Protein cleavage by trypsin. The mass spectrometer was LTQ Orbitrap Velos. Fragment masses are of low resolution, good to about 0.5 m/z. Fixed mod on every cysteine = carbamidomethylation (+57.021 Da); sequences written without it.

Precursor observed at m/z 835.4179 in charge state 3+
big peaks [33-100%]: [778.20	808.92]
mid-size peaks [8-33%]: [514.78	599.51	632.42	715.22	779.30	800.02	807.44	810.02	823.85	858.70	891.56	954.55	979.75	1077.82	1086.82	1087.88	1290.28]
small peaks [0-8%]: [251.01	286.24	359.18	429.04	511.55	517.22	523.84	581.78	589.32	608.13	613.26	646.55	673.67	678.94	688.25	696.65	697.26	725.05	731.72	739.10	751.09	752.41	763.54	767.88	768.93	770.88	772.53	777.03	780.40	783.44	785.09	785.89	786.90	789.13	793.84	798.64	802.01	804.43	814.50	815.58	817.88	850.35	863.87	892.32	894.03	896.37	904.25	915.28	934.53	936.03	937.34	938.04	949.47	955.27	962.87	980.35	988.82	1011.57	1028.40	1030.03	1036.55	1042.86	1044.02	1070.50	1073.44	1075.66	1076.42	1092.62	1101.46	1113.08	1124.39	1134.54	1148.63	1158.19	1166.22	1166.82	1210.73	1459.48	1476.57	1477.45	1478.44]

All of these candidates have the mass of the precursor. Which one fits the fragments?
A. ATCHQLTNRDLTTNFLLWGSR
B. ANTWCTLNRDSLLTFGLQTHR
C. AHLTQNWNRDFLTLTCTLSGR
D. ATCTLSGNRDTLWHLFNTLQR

D fits best. The counts of b and y ions that match are 4 for A, 4 for B, 3 for C and 22 for D.

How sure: fairly high, 90%
Interpreted peaks:
y6: 778.20
y16++: 979.75
b14++: 807.44
y11++: 715.22
y7: 891.56
y18++: 1086.82
y8++: 514.78
y18-H2O++ or y18-NH3++: 1077.82
y6 isotope: 779.30
b12: 1290.28
y14-H2O+++ or y14-NH3+++: 599.51
y8: 1028.40
b16++: 937.34
y13++: 850.35
y15++: 936.03
b13: 1476.57
b13 isotope: 1477.45
b10: 1076.42
y4: 517.22